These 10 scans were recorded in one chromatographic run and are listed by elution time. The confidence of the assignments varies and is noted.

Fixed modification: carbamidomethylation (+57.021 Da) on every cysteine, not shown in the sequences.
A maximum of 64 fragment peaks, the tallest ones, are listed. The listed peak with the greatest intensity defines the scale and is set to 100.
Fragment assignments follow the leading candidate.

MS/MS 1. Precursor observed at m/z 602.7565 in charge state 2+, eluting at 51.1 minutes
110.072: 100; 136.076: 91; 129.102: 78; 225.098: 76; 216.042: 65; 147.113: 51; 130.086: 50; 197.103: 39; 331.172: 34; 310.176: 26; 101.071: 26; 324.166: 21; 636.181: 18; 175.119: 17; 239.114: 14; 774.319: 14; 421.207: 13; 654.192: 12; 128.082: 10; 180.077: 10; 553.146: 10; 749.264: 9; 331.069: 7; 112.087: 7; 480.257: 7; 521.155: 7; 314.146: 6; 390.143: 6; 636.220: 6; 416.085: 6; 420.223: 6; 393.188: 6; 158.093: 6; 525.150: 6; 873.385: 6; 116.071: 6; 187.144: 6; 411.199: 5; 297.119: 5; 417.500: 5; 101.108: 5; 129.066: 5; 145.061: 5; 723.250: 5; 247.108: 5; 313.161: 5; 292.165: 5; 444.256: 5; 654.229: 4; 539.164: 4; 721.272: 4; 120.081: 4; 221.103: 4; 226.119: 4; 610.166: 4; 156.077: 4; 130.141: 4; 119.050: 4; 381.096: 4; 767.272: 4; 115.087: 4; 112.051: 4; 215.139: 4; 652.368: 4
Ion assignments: y1 +K at 147.113 | y2 +Y at 310.176 | y5 +TLQ at 652.368 | b3 +DGY[Phospho] at 416.085 | b4 +H at 553.146 | b5 +T at 654.192 | b6 +L at 767.272 | y1-H2O at 129.102 | y1-NH3 at 130.086 | y2-H2O at 292.165 | y3-H2O at 420.223 | y3-NH3 at 421.207 | b5-H2O at 636.181 | b6-H2O at 749.264 | a2 at 145.061 | a4 at 525.150 | internal HTLQ at 480.257 | internal GY[Phospho]HT at 539.164 | immonium Q at 101.071 | immonium K at 101.108 | immonium H at 110.072 | immonium Y at 136.076 | immonium Y(ph) at 216.042
Best candidate: DGY[Phospho]HTLQYK
ID confidence: 99%

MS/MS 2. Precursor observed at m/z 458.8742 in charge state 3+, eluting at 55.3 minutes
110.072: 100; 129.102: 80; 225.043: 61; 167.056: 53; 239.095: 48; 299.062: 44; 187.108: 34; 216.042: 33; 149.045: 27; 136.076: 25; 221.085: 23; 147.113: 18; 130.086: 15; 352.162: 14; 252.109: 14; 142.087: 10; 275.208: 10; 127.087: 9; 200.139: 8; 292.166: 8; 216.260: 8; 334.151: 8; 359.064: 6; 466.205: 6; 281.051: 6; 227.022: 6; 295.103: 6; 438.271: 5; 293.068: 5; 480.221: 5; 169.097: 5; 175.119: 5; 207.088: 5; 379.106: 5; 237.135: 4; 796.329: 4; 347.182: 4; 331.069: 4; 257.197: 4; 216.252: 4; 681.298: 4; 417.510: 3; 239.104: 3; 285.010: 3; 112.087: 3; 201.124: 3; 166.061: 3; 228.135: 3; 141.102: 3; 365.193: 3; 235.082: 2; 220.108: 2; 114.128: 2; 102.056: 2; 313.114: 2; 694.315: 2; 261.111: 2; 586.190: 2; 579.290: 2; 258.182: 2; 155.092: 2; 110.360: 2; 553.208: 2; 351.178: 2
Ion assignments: y1 +K at 147.113 | y2 +K at 275.208 | y3 +Y at 438.271 | y4 +Y[Phospho] at 681.298 | y5 +D at 796.329 | b3 +DVH at 352.162 | b4 +N at 466.205 | b5 +L at 579.290 | b6 +D at 694.315 | y1-H2O at 129.102 | y1-NH3 at 130.086 | y2-H2O at 257.197 | y2-NH3 at 258.182 | b3-H2O at 334.151 | a2 at 187.108 | internal VHN at 351.178 | internal HNL at 365.193 | internal HNLD at 480.221 | internal NLDY[Phospho] at 586.190 | immonium H at 110.072 | immonium Y at 136.076 | immonium Y(ph) at 216.042
Best candidate: DVHNLDY[Phospho]YKK
ID confidence: 98%

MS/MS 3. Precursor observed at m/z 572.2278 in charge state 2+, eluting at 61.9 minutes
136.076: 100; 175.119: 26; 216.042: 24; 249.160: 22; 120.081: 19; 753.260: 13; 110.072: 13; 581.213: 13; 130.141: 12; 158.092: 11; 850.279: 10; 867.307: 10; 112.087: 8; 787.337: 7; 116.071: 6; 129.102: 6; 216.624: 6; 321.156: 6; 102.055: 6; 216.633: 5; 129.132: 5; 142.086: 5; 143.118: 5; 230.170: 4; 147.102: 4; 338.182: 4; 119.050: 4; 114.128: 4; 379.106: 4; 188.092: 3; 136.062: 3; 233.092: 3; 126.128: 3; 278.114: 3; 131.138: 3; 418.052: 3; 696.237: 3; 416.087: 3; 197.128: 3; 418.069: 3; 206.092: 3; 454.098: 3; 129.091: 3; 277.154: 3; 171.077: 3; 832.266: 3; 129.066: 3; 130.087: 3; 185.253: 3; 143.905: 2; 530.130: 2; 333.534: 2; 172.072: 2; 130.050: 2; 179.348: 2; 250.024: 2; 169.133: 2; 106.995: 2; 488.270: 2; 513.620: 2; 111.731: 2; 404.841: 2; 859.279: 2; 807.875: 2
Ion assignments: y1 +R at 175.119 | y2 +Y at 338.182 | y3 +Y[Phospho] at 581.213 | y4 +D at 696.237 | y5 +G at 753.260 | y6 +N at 867.307 | b2 +IY at 277.154 | y1-NH3 at 158.092 | y2-NH3 at 321.156 | y6-NH3 at 850.279 | a2 at 249.160 | internal NG at 172.072 | internal YN at 278.114 | internal GDY[Phospho] at 416.087 | internal NGDY[Phospho] at 530.130 | immonium R-NH3 at 112.087 | immonium Y at 136.076 | immonium Y(ph) at 216.042
Best candidate: IYNGDY[Phospho]YR
ID confidence: 98%

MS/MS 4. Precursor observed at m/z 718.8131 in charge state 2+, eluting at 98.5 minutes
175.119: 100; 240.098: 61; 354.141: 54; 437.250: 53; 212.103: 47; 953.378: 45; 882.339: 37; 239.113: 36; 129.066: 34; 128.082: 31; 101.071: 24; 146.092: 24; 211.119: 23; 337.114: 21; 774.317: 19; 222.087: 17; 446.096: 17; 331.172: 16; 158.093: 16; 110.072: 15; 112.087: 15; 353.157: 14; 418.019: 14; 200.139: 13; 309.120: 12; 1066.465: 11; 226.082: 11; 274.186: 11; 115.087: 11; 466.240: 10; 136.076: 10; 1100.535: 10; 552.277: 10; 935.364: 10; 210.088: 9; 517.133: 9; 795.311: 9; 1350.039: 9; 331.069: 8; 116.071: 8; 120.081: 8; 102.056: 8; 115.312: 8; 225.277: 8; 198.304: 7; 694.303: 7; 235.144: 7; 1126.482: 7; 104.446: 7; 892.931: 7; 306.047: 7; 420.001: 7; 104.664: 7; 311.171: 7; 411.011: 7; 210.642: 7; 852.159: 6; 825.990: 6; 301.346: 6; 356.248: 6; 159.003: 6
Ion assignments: y1 +R at 175.119 | y2 +V at 274.186 | y3 +Y at 437.250 | y4 +D at 552.277 | y5 +Y[Phospho] at 795.311 | y6 +S at 882.339 | y7 +A at 953.378 | y8 +L at 1066.465 | y1-NH3 at 158.093 | y7-H2O at 935.364 | b2-H2O at 239.113 | b2-NH3 at 240.098 | b3-H2O at 353.157 | b3-NH3 at 354.141 | b4-H2O at 466.240 | a1 at 101.071 | internal SY[Phospho] at 331.069 | internal SY[Phospho]D at 446.096 | internal ASY[Phospho]D at 517.133 | immonium R-NH3 at 112.087 | immonium Y at 136.076
Best candidate: QQNLASY[Phospho]DYVR
ID confidence: 99%

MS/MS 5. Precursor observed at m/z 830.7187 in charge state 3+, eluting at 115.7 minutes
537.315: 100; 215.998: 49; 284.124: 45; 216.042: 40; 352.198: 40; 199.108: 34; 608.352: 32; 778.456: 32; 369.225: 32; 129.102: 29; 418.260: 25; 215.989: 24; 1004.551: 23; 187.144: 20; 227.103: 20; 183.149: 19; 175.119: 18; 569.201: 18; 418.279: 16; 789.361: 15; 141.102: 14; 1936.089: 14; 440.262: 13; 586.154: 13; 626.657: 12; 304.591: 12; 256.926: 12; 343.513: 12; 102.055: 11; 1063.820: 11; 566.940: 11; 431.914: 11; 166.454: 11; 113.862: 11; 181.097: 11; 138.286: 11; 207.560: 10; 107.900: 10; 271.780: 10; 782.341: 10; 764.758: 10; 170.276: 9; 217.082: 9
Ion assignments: y1 +R at 175.119 | y3 +PP at 369.225 | y4 +A at 440.262 | y5 +P at 537.315 | y6 +A at 608.352 | y8 +GL at 778.456 | y10 +PE at 1004.551 | b7 at 789.361 | y3-NH3 at 352.198 | a2 at 187.144 | internal PEG at 284.124 | internal DPIY[Phospho] at 569.201 | immonium E at 102.055 | immonium Y(ph) at 216.042
Best candidate: LTDSKEDPIY[Phospho]DEPEGLAPAPPR
ID confidence: 90%

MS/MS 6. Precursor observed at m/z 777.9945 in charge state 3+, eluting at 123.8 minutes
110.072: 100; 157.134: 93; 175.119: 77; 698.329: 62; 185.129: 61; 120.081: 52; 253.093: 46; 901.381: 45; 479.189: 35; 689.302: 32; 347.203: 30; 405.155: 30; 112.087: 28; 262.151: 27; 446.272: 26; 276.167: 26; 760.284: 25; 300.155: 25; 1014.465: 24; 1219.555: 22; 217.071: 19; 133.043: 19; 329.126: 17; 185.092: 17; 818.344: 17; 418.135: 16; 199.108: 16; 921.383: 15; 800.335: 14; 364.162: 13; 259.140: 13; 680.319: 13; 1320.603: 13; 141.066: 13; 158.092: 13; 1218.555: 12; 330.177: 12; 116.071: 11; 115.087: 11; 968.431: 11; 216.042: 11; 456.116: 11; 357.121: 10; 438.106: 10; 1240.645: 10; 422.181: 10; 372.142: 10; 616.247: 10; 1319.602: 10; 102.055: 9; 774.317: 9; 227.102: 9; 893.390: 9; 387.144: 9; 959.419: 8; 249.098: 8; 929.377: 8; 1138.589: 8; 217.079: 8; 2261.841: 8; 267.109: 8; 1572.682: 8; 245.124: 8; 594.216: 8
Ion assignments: y1 +R at 175.119 | y2 +T at 276.167 | y3 +A at 347.203 | y4 +V at 446.272 | y5 +Y[Phospho] at 689.302 | y6 +E at 818.344 | b2 +IA at 185.129 | b3 +D at 300.155 | y1-NH3 at 158.092 | y2-NH3 at 259.140 | y3-NH3 at 330.177 | y6-H2O at 800.335 | y7-H3PO4 at 901.381 | y8-H3PO4 at 1014.465 | y10-H3PO4 at 1218.555 | y11-H3PO4 at 1319.602 | a2 at 157.134 | internal PE-CO at 199.108 | internal PE at 227.102 | internal EH-H2O at 249.098 | internal HD at 253.093 | internal EH at 267.109 | internal PEH at 364.162 | internal DPEH at 479.189 | internal PEHDH at 616.247 | immonium E at 102.055 | immonium H at 110.072 | immonium R-NH3 at 112.087 | immonium F at 120.081 | immonium Y(ph) at 216.042 | y11-H3PO4+i at 1320.603
Best candidate: IADPEHDHTGFLT[Phospho]EY[Phospho]VATR
ID confidence: 99%

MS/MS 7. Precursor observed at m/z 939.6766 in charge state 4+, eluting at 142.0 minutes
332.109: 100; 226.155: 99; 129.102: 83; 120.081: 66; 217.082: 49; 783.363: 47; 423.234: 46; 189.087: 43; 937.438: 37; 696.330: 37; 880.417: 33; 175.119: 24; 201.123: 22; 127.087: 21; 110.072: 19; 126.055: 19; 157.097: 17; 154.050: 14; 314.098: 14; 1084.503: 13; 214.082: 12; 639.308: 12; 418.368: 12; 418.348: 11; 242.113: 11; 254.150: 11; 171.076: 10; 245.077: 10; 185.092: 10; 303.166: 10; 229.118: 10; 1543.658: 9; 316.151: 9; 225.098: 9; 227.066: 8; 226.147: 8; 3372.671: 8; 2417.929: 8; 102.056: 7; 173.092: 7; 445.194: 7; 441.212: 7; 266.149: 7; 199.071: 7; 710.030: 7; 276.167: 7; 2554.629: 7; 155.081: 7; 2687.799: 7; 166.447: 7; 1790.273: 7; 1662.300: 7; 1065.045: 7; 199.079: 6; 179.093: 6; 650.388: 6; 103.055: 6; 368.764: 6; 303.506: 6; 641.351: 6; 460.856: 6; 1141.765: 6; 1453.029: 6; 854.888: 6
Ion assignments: y1 +R at 175.119 | y2 +T at 276.167 | y3 +F at 423.234 | y5 +TD at 639.308 | y6 +G at 696.330 | y7 +S at 783.363 | y8 +P at 880.417 | y9 +G at 937.438 | y10 +F at 1084.503 | b2 +SE at 217.082 | b3 +D at 332.109 | b4 +L at 445.194 | b2-H2O at 199.071 | b3-H2O at 314.098 | a2 at 189.087 | internal GP-CO at 127.087 | internal GV-CO at 129.102 | internal GP at 155.081 | internal GV at 157.097 | internal PS at 185.092 | internal LS at 201.123 | internal HS at 225.098 | internal PK at 226.155 | internal ED-H2O at 227.066 | internal DL at 229.118 | internal GPS at 242.113 | internal ED at 245.077 | internal GVP at 254.150 | internal PPA at 266.149 | internal DLS at 316.151 | immonium E at 102.056 | immonium H at 110.072 | immonium F at 120.081
Best candidate: SEDLSS[Phospho]GVPKPPAASILHSHSYSDEFGPSGTDFTR
ID confidence: 20%
Other possibilities: SEDLSSGVPKPPAAS[Phospho]ILHSHSYSDEFGPSGTDFTR [15%]; SEDLSSGVPKPPAASILHS[Phospho]HSYSDEFGPSGTDFTR [10%]; SEDLSSGVPKPPAASILHSHS[Phospho]YSDEFGPSGTDFTR [10%]; another sequence or form [45%]

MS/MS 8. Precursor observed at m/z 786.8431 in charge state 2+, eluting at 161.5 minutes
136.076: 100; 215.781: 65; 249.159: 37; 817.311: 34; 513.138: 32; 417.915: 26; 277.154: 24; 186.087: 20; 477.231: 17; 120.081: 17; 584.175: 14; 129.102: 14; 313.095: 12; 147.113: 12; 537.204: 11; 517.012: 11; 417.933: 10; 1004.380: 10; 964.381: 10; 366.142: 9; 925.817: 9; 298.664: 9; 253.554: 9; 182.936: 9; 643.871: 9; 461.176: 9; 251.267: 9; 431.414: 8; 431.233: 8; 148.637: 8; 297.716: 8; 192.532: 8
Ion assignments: y1 +K at 147.113 | y5 at 477.231 | y7 +PY[Phospho] at 817.311 | y8 +F at 964.381 | b2 +IY at 277.154 | y1-H2O at 129.102 | a2 at 249.159 | internal AN at 186.087 | internal PY[Phospho]GD at 513.138 | internal PY[Phospho]GDA at 584.175 | immonium F at 120.081 | immonium Y at 136.076
Best candidate: IYANFFPY[Phospho]GDASK
ID confidence: 90%

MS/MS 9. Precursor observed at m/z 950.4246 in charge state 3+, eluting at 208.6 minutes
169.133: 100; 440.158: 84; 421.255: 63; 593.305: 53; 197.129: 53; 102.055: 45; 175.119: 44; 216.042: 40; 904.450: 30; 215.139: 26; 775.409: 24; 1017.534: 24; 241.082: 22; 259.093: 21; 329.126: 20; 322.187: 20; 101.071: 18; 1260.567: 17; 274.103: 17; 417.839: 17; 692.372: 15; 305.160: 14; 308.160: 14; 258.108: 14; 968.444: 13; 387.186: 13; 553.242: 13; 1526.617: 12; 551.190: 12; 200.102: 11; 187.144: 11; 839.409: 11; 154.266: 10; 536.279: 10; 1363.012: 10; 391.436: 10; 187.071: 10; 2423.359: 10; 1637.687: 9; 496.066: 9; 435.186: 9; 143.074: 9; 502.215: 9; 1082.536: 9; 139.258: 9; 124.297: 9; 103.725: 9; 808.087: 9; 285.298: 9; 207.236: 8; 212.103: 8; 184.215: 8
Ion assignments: y1 +R at 175.119 | y2 +F at 322.187 | y3 +V at 421.255 | y4 +D at 536.279 | y5 +G at 593.305 | y6 +V at 692.372 | y7 +M[Oxidation] at 839.409 | y8 +E at 968.444 | b2 +IT at 215.139 | b4 +GD at 387.186 | y2-NH3 at 305.160 | y7-CH4SO at 775.409 | y8-CH4SO at 904.450 | y9-CH4SO at 1017.534 | y10-CH4SO at 1260.567 | b2-H2O at 197.129 | a2 at 187.144 | internal AGA at 200.102 | internal TGD at 274.103 | internal PVY[Phospho] at 440.158 | internal PVY[Phospho]I at 553.242 | immonium Q at 101.071 | immonium E at 102.055 | immonium Y(ph) at 216.042
Best candidate: ITGDLDAGAQEEEPVY[Phospho]IEM[Oxidation]VGDVFR
ID confidence: 90%

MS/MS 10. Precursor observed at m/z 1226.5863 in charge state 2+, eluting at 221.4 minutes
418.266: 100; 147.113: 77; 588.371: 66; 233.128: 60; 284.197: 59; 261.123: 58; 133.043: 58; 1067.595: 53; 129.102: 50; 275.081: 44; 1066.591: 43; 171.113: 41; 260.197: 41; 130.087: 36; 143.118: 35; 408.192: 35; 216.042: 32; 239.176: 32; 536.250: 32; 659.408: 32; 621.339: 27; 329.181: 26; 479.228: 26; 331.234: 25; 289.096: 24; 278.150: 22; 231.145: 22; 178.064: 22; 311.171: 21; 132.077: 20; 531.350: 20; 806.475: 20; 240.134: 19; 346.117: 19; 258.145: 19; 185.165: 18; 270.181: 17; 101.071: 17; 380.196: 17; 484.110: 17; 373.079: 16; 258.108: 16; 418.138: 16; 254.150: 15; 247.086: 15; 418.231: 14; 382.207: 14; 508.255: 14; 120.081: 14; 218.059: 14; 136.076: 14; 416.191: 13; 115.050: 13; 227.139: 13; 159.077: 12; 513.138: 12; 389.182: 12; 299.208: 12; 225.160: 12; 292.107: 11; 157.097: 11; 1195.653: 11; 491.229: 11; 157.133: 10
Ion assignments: y1 +K at 147.113 | y2 +L at 260.197 | y3 +A at 331.234 | y4 +S at 418.266 | y5 +I at 531.350 | y6 +G at 588.371 | y7 +A at 659.408 | y8 +F at 806.475 | y10 +PY at 1066.591 | b2 +IG at 171.113 | b3 +I at 284.197 | y1-H2O at 129.102 | y1-NH3 at 130.087 | a2 at 143.118 | internal GIS-H2O at 240.134 | internal GIS at 258.145 | internal GIV at 270.181 | internal GGC at 275.081 | internal AGIS at 329.181 | internal GCQ at 346.117 | internal GAPY at 389.182 | internal PYF at 408.192 | internal CQE at 418.138 | internal APYF at 479.228 | internal PYFAG at 536.250 | immonium Q at 101.071 | immonium F at 120.081 | immonium C(cam) at 133.043 | immonium Y at 136.076 | immonium Y(ph) at 216.042 | y10+i at 1067.595
Best candidate: IGIVGGCQEY[Phospho]TGAPYFAGISALK
ID confidence: 65%
Other possibilities: IGIVGGCQEYT[Phospho]GAPYFAGISALK [30%]

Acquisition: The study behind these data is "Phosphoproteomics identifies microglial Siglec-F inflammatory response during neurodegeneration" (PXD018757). The sample was prepared from Mus musculus. Conditions of this sample: method: TMT labelled, phosphopeptide enrichment, LC-MS/MS; extract: phosphotyrosine enrichment. For digestion, trypsin was used. Which fragmentation method? HCD.